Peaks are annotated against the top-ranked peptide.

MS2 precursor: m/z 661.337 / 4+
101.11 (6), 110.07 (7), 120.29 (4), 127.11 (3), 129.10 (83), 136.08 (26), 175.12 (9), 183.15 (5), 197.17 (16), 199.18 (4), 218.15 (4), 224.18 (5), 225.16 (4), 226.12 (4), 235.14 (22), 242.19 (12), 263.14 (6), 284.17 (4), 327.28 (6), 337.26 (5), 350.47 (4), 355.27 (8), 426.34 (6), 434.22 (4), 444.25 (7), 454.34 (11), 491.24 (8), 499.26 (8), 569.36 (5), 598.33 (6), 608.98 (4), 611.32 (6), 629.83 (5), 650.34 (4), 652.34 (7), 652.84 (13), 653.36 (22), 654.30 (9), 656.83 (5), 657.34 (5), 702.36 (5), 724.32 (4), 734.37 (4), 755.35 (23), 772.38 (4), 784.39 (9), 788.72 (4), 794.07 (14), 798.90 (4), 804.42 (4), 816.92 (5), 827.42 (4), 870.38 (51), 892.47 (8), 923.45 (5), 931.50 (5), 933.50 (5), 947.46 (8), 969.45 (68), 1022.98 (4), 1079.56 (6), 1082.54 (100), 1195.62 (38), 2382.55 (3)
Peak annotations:
101.11,K immonium
110.07,H immonium
129.10,y1-H2O
136.08,Y immonium
235.14,a2
263.14,b2
284.17,y2
499.26,y4
598.33,y5
652.34,y11++
656.83,precursor-H2O++++
734.37,b12++
772.38,y13-NH3++
784.39,y7
794.07,y20+++
798.90,b13++
923.45,y16++
947.46,y8
1022.98,b17++
1082.54,b9
First choice: YVYDKKDVAQEKEVYGEVSQHK, probability 99%
Modifications: none
Chemical formula: C118H180N30O39
Intensity explained: 44%
Bonds covered: 11 of 21
Taxon: Acididesulfobacillus acetoxydans
Precursor neutral mass: 2641.319 Da
Residues the ladder does not order: Y1-V2, Y3-K6, D7-A9, Q10-E11, G16-E17, S19-Q20, H21-K22

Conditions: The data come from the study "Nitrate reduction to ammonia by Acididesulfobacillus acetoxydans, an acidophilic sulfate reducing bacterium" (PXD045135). Biological source: Acididesulfobacillus acetoxydans. Sample conditions: strain: DSM 29876; material: cells; medium: anoxic basal medium with glycerol and yeast extract; time: mid-exponential phase; treatment: nitrate as electron acceptor (20 mM nitrate). Digested with trypsin. The mass spectrometer used was Orbitrap Exploris 480, with HCD as the fragmentation method.